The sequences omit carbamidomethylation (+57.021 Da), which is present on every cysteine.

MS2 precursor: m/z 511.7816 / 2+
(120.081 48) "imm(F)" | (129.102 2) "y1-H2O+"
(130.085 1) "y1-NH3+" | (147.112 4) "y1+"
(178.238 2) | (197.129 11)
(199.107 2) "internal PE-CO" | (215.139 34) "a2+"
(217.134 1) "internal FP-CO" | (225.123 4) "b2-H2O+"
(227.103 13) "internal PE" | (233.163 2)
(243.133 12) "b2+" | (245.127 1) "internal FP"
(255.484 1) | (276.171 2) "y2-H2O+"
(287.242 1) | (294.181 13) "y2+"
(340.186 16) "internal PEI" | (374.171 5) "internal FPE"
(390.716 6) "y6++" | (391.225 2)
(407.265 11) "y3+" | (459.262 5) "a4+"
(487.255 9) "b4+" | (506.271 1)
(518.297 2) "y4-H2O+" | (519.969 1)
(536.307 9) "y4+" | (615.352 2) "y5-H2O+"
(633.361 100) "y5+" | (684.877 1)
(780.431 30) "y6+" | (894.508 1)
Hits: {"ELFPEIFK": "65%", "ELFPELFK": "35%"}
These differ only by I and L, which have the same mass.

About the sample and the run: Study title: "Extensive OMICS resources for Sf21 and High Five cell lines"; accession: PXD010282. The study covers Spodoptera frugiperda and Trichoplusia ni. Sample conditions: strain: High Five; material: cells; extract: tryptic peptides, high pH reversed-phase prefractionated; method: MaxQuant Andromeda peak list, HCD FTMS. For digestion, trypsin was used. Multiply charged fragments may be listed at their singly charged m/z, since the data were charge-deconvoluted.